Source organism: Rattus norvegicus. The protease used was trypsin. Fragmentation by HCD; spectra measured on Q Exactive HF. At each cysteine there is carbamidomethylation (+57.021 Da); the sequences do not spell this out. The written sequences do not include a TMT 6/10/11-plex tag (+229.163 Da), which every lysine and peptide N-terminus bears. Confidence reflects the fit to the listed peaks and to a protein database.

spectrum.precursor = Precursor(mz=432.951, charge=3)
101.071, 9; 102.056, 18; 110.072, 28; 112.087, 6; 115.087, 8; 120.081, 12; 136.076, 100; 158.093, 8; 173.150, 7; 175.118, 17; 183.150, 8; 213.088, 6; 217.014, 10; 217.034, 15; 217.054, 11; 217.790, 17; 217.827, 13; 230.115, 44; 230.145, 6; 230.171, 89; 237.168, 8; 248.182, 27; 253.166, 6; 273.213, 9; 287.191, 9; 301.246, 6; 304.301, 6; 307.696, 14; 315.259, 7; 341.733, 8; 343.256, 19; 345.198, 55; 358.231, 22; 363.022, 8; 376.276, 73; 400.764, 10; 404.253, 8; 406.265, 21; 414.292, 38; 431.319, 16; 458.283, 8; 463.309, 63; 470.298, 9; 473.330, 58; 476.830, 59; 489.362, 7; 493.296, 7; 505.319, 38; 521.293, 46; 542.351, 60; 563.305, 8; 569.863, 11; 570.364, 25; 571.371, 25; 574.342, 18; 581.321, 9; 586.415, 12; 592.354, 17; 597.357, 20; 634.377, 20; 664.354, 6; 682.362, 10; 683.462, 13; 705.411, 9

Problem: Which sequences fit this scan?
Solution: DLRPLPK
Probability correct: 99%

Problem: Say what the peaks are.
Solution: y1 +K at 376.28 | y2 +P at 473.33 | y2(2+) at 237.17 | y3 +L at 586.42 | y4 +P at 683.46 | y6(2+) +LR at 476.83 | b1 +D at 345.20 | b2 +L at 458.28 | b3(2+) +R at 307.70 | b3-NH3 at 597.36 | b5-NH3(2+) at 404.25 | Imm-R-NH3 at 112.09 | tag ion at 230.17